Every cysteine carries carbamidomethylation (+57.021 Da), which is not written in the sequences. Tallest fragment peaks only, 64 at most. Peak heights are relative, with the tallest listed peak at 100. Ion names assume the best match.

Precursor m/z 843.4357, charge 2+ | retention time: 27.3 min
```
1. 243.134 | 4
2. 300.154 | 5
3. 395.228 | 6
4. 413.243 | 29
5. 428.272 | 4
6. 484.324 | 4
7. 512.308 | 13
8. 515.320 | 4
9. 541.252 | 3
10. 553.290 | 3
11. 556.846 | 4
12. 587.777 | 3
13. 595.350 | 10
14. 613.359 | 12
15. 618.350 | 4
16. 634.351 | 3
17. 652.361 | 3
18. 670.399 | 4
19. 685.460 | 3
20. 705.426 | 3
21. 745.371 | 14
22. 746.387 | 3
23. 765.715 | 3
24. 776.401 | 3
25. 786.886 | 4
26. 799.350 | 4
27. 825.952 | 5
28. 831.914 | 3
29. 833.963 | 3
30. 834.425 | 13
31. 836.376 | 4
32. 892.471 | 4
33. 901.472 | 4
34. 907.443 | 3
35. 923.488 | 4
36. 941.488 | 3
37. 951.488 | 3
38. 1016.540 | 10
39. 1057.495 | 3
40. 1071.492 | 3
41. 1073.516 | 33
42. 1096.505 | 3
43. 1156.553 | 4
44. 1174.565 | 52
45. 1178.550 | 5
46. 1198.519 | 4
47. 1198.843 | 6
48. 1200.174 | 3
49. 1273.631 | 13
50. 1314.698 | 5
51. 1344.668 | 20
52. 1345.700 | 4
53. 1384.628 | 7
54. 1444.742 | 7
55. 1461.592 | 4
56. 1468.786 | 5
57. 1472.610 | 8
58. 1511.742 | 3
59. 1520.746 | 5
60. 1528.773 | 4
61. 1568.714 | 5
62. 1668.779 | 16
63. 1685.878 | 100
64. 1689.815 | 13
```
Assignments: 515.320 -> y5, 745.371 -> y7, 901.472 -> y9, 1073.516 -> y11, 1174.565 -> y12, 587.777 -> y12++, 1273.631 -> y13, 1344.668 -> y14, 243.134 -> b2, 413.243 -> b4, 512.308 -> b5, 613.359 -> b6, 941.488 -> b10, 1156.553 -> y12-H2O, 395.228 -> b4-H2O, 595.350 -> b6-H2O, 652.361 -> b7-H2O, 923.488 -> b10-H2O, 834.425 -> prec-H2O++
Candidates, best first:
#1 EIVAVTGDGVN[+0.9840]DSPALK (probable, 95%)
Modifications: deamidation on N11
Chemical formula: C72H120N18O28
Intensity explained: 45%
Bonds covered: 8 of 16

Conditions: Organism of origin: Phytophthora nicotianae. Proteolysis: trypsin. Instrument of acquisition: timsTOF Pro.